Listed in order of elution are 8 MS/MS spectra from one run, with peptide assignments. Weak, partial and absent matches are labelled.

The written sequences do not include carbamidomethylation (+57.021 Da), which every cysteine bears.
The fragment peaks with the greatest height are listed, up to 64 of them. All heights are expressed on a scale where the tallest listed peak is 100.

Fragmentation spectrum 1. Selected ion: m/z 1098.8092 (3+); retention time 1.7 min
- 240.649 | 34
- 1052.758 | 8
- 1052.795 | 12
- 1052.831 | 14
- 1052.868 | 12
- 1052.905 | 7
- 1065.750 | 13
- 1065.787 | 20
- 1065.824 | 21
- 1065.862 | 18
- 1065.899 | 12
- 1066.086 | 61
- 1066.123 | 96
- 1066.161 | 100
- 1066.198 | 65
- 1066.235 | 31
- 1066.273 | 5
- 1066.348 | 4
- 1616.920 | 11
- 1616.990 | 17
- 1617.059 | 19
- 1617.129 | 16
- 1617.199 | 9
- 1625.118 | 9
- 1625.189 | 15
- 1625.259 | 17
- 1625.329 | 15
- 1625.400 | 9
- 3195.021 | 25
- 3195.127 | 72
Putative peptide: none found
Measured neutral mass: 3293.406 Da

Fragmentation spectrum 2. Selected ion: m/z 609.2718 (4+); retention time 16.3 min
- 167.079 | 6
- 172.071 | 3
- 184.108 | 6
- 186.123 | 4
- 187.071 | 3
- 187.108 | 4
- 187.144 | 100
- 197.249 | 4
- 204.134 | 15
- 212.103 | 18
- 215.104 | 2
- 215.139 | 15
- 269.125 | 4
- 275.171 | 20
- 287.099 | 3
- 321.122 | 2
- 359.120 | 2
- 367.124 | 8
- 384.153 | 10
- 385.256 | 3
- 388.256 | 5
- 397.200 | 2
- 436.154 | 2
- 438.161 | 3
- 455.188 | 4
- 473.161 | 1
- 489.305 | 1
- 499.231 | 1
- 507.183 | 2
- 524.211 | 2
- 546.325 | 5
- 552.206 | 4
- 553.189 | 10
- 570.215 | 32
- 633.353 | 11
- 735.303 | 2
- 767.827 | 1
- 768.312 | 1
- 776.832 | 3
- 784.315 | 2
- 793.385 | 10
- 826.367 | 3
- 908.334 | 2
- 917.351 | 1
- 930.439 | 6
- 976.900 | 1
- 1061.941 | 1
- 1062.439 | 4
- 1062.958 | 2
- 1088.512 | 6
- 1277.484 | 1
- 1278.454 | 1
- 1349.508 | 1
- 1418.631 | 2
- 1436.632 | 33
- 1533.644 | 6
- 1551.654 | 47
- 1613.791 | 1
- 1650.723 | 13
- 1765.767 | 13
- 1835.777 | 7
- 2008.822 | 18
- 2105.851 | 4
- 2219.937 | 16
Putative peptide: unidentified
Measured neutral mass: 2433.058 Da

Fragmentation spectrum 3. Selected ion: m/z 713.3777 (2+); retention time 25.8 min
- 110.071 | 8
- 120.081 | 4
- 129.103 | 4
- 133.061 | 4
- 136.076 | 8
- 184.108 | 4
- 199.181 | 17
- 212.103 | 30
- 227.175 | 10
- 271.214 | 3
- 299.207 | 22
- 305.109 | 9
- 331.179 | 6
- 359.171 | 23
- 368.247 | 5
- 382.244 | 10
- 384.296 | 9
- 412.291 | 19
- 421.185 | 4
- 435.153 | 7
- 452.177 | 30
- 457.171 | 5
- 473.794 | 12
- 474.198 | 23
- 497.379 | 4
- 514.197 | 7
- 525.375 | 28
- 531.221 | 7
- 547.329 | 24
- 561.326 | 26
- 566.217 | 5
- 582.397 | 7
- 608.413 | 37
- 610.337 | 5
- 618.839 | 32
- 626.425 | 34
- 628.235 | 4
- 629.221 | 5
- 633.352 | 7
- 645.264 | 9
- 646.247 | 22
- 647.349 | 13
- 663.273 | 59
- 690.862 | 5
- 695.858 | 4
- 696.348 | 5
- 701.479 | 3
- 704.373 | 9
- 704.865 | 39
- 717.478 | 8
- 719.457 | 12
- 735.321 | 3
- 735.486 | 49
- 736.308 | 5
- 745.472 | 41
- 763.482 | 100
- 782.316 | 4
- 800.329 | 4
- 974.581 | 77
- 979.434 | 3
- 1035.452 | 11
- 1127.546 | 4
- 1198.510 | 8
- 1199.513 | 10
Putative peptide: unidentified
Measured neutral mass: 1424.741 Da

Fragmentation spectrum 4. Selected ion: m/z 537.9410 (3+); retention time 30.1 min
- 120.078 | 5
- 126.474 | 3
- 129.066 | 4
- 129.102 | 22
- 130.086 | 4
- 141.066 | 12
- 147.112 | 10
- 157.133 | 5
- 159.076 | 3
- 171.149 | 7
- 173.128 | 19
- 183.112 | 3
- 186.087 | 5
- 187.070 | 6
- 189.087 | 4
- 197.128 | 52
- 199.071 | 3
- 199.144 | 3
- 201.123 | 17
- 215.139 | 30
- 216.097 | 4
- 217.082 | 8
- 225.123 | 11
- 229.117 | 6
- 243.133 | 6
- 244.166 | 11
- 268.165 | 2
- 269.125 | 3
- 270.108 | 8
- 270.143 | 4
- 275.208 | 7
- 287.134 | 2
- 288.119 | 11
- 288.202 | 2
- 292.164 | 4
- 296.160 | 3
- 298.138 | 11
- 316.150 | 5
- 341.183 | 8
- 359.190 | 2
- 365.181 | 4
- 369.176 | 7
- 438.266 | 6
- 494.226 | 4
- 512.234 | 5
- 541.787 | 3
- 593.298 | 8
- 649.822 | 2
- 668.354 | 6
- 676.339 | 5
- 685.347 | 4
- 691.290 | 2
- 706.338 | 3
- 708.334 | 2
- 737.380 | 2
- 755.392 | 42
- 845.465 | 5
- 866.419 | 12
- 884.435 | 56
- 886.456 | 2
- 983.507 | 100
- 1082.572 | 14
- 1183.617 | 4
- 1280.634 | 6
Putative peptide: no confident match
Measured neutral mass: 1610.801 Da
A peptide near this m/z would explain some peaks: ELANTVVESETYKK, 3+, precursor 537.61. Ions: y1 147.11, b2 243.13, y2 275.21, y6 755.39, y7 884.44, y8 983.51, y9 1082.57, y10 1183.62

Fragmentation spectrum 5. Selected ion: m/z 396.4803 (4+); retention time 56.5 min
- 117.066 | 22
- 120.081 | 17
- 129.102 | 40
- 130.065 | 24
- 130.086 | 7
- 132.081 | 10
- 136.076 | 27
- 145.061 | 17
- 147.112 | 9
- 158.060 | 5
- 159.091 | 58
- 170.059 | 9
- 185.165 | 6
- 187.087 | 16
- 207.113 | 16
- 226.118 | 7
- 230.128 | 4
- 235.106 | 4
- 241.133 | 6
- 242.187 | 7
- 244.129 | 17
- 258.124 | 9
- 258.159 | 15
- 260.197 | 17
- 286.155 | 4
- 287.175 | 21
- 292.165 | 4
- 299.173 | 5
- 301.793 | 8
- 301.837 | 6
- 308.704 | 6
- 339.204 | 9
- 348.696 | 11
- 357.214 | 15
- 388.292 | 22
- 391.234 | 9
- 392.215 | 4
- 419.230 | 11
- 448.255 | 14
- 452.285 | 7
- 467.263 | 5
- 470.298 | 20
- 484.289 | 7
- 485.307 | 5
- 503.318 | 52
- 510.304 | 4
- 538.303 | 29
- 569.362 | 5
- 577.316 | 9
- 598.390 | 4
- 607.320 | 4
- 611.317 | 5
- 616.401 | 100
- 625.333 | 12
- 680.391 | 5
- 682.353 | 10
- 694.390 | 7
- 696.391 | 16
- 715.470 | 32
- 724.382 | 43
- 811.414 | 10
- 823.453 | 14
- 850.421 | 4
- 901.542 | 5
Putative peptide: unidentified
Measured neutral mass: 1581.892 Da

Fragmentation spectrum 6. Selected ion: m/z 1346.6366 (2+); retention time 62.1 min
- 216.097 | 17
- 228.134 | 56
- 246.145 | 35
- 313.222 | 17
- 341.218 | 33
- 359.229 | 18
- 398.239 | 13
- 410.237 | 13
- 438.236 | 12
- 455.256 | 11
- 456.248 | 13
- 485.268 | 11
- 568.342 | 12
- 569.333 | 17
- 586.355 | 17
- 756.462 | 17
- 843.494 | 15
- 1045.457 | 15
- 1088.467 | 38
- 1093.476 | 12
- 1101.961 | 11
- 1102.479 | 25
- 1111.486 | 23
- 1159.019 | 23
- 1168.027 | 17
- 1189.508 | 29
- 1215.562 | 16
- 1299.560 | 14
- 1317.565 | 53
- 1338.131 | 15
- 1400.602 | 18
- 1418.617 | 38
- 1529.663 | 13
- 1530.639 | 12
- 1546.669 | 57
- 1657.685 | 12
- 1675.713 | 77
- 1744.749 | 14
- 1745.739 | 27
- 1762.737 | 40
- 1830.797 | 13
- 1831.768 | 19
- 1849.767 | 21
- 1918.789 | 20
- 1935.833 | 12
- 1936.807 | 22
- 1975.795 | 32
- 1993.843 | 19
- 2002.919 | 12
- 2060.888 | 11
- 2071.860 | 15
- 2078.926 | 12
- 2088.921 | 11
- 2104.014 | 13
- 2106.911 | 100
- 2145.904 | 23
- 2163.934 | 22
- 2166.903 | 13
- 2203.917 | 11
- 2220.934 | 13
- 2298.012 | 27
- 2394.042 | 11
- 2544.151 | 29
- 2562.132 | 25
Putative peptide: not identified
Measured neutral mass: 2691.259 Da

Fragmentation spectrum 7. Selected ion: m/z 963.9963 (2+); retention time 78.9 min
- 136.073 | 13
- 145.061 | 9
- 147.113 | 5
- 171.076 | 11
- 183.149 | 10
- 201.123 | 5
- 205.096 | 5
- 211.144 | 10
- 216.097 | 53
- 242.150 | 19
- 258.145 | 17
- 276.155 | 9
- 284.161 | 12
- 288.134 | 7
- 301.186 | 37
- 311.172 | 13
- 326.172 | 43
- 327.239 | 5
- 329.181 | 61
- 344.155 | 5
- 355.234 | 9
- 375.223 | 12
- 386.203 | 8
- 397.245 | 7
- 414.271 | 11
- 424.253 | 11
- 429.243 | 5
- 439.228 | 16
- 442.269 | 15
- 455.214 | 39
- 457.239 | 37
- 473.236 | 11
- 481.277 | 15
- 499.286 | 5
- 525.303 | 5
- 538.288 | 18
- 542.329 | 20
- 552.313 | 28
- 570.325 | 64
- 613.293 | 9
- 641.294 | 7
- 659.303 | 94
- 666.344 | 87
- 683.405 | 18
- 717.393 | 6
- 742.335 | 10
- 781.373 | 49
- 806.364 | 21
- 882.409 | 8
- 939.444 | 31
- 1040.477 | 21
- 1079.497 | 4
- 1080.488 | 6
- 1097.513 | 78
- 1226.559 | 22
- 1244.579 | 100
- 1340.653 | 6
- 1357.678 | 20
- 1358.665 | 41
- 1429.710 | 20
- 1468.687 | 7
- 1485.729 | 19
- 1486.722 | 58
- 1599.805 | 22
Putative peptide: no confident match
Measured neutral mass: 1925.978 Da

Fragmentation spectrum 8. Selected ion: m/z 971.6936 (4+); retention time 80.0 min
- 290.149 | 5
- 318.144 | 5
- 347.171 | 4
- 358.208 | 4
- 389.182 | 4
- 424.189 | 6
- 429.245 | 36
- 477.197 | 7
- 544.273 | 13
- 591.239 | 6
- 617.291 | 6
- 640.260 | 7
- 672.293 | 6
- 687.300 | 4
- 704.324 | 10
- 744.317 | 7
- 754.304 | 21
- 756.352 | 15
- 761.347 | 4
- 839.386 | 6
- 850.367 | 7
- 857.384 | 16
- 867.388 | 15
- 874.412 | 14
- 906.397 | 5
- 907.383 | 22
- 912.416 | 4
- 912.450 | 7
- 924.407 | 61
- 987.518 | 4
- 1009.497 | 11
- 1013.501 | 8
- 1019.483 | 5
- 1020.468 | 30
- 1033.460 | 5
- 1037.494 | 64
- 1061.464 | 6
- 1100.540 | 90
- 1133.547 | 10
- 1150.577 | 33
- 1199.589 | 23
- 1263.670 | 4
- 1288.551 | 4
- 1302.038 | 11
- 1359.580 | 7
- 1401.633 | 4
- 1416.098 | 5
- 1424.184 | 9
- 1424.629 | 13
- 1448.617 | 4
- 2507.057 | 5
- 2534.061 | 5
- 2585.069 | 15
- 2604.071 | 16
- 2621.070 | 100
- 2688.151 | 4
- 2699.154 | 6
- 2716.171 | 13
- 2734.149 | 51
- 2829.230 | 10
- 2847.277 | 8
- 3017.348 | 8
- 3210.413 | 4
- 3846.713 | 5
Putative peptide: none found
Measured neutral mass: 3882.745 Da

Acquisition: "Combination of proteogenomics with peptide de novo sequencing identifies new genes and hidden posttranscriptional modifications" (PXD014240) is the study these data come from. The biological material was derived from Sordaria macrospora. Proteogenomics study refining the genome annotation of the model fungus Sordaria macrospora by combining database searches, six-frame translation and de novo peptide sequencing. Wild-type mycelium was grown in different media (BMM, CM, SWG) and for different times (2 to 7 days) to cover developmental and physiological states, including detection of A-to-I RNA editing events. Sample details: strain: R19027 (wild type); genotype: wild type; genome: PRJNA391581; material: mycelium; time: 7 days; medium: BMM liquid medium; method: trypsin digestion, pH 8. For digestion, trypsin was used.